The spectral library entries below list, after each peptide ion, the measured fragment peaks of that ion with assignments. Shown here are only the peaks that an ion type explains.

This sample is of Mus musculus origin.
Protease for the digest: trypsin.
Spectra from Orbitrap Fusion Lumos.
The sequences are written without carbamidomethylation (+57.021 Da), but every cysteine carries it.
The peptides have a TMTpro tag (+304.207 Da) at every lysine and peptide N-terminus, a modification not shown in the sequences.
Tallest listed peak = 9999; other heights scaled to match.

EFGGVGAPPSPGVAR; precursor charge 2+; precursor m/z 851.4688
(112.088; 433) "Imm-R-NH3"
(175.119; 2729) "y1"
(254.152; 1035) "internal PGV"
(282.146; 1714) "internal PPS"
(305.217; 1687) "intact tag"
(406.264; 1859) "a1"
(434.259; 5219) "b1"
(482.273; 2645) "y5-NH3"
(499.301; 2610) "y5"
(535.293; 1091) "internal PPSPGV"
(569.312; 790) "y6-NH3"
(581.331; 1566) "b2"
(638.347; 693) "b3"
(683.388; 1119) "y7"
(695.368; 3830) "b4"
(763.412; 7427) "y8-NH3"
(766.446; 1417) "a5"
(780.438; 9999) "y8"
(794.444; 1985) "b5"
(894.502; 1474) "a7"
(908.499; 2745) "y10"
(922.494; 5149) "b7"
(1007.569; 559) "y11"
(1064.584; 1101) "y12"
(1121.606; 3360) "y13"
(1268.685; 5509) "y14"
Est. probability: 0.99

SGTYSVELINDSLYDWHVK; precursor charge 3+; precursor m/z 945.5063
(102.055; 799) "Imm-E"
(110.072; 5047) "Imm-H"
(136.076; 2277) "Imm-Y"
(159.092; 2109) "Imm-W"
(187.108; 615) "internal SV"
(209.139; 817) "internal HV-CO"
(229.119; 801) "internal VE"
(230.077; 639) "internal ND"
(237.134; 766) "internal HV"
(299.100; 845) "internal NDS-H2O"
(305.215; 1504) "intact tag"
(316.151; 795) "internal SVE"
(317.109; 590) "internal NDS"
(324.147; 1412) "internal WH"
(344.228; 2113) "y3++"
(423.215; 634) "internal WHV"
(428.755; 612) "y4-NH3++"
(437.270; 767) "y4++"
(439.174; 917) "internal DWH"
(449.267; 550) "b2"
(451.321; 9999) "y1"
(550.314; 1312) "b3"
(550.397; 7960) "y2"
(676.374; 537) "y8++"
(685.385; 845) "a4"
(687.449; 6003) "y3"
(713.382; 3733) "b4"
(782.403; 4002) "b5-H2O"
(800.413; 6171) "b5"
(873.533; 2951) "y4"
(881.469; 1203) "b6-H2O"
(899.483; 3423) "b6"
(988.560; 1550) "y5"
(1000.534; 831) "a7"
(1028.525; 9575) "b7"
(1113.619; 588) "a8"
(1141.608; 4477) "b8"
(1151.616; 1145) "y6"
(1254.688; 1221) "b9"
Est. probability: 0.99

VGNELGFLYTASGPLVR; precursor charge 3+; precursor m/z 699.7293
(102.056; 887) "Imm-E"
(120.081; 9999) "Imm-F"
(136.076; 4438) "Imm-Y"
(155.083; 502) "internal GP"
(175.120; 2304) "y1"
(183.151; 921) "internal PL-CO"
(211.146; 1219) "internal PL"
(305.219; 1238) "intact tag"
(376.291; 426) "a1"
(404.286; 1421) "b1"
(461.305; 481) "b2"
(467.308; 419) "y4-NH3"
(484.327; 888) "y4"
(541.350; 1337) "y5"
(547.354; 585) "a3"
(575.351; 2068) "b3"
(628.379; 2937) "y6"
(676.398; 1301) "a4"
(704.395; 7333) "b4"
(800.467; 3984) "y8"
(817.481; 1774) "b5"
(856.482; 495) "b6-H2O"
(874.498; 7846) "b6"
(963.537; 3584) "y9"
(993.579; 1102) "a7"
(1021.561; 2427) "b7"
(1076.626; 725) "y10"
(1134.643; 447) "b8"
Est. probability: 0.99

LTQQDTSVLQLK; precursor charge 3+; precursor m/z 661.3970
(101.071; 1754) "Imm-Q"
(212.105; 918) "internal TQ-H2O"
(230.114; 482) "internal TQ"
(242.151; 529) "internal LQ"
(244.095; 957) "internal QD"
(305.216; 1743) "intact tag"
(418.300; 3972) "b1"
(451.322; 9999) "y1"
(501.339; 1015) "b2-H2O"
(519.348; 2643) "b2"
(564.408; 4844) "y2"
(629.397; 633) "b3-H2O"
(647.407; 4273) "b3"
(675.443; 1541) "y3-NH3"
(692.470; 1022) "y3"
(775.468; 1395) "b4"
(805.554; 1102) "y4"
(890.490; 1283) "b5"
(1060.573; 2064) "b7-H2O"
Est. probability: 0.90